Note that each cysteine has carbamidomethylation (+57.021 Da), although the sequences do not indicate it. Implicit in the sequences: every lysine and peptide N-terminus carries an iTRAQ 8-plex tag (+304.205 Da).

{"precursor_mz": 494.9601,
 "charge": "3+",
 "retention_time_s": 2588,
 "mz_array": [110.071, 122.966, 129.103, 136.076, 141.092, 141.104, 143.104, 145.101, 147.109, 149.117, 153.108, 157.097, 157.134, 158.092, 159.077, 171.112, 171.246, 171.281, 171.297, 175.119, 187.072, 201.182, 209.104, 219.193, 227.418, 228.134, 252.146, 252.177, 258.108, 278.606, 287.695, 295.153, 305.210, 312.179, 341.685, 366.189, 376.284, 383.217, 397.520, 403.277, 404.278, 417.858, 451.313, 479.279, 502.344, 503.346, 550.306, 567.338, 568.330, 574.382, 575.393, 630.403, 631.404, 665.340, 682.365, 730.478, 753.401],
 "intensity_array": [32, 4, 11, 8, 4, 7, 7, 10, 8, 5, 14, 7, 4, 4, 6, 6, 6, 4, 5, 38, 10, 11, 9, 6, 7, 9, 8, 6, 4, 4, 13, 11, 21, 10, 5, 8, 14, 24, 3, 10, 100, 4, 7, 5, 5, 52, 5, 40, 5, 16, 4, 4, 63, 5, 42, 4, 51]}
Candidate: VVAGVAN[Deamidated]ALAHR
Assignment confidence: good, 90%
Also possible: none found
Modifications: deamidation on N7
Theoretical neutral mass: 1481.8621 Da
Order not shown by the fragments: A8-L9
What each peak is: 404.278: b1, 631.404: b4, 503.346: b2, 753.401: y7, 682.365: y6, 567.338: y5, 175.119: y1, 110.071: imm H, 383.217: y3, 305.210: whole tag, 574.382: b3, 376.284: a1, 129.103: int. GV-CO, 295.153: y2-NH3, 312.179: y2, 187.072: int. AN[Deamidated], 209.104: int. AH, 228.134: int. VAG, 366.189: y3-NH3, 157.097: int. GV, 159.077: int. AN[Deamidated]-CO, 171.112: int. VA, 341.685: y6(2+), 550.306: y5-NH3, 665.340: y6-NH3, 479.279: y4-NH3, 730.478: b5, 258.108: int. AN[Deamidated]A, 158.092: y1-NH3

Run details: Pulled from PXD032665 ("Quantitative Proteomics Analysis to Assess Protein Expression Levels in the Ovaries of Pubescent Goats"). The sample comes from Capra hircus. Digestion protease: trypsin. The mass spectrometer was Q Exactive HF.